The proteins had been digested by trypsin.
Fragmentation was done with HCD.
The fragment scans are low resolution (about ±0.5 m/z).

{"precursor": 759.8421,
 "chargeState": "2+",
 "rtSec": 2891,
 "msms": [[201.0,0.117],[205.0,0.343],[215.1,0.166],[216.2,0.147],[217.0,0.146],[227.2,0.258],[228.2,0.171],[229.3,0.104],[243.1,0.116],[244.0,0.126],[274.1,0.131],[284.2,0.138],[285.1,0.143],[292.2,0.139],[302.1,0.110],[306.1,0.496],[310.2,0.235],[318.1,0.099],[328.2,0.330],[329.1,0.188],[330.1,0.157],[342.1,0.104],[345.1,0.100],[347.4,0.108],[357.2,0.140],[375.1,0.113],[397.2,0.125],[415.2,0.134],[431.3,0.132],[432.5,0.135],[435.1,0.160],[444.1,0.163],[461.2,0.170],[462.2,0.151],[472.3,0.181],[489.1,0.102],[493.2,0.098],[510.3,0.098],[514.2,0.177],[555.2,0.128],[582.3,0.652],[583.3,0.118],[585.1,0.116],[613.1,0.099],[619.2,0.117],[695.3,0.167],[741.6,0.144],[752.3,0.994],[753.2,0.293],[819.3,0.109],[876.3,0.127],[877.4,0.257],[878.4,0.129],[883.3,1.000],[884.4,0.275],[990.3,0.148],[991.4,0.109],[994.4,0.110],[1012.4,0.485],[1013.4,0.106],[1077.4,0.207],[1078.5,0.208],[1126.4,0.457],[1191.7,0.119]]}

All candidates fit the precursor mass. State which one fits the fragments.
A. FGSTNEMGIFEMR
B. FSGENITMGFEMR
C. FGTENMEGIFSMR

Result: A, FGSTNEMGIFEMR.

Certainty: 99%
Fragment matches: 306.1 y_2, 435.1 y_3, 582.3 y_4, 695.3 y_5, 752.3 y_6, 883.3 y_7, 1012.4 y_8, 1126.4 y_9, 205.0 b_2, 292.2 b_3, 274.1 b_3-H2O, 375.1 b_4-H2O, 489.1 b_5-H2O, 619.2 b_6-NH3, 583.3 y_4 isotope, 753.2 y_6 isotope, 884.4 y_7 isotope, 1013.4 y_8 isotope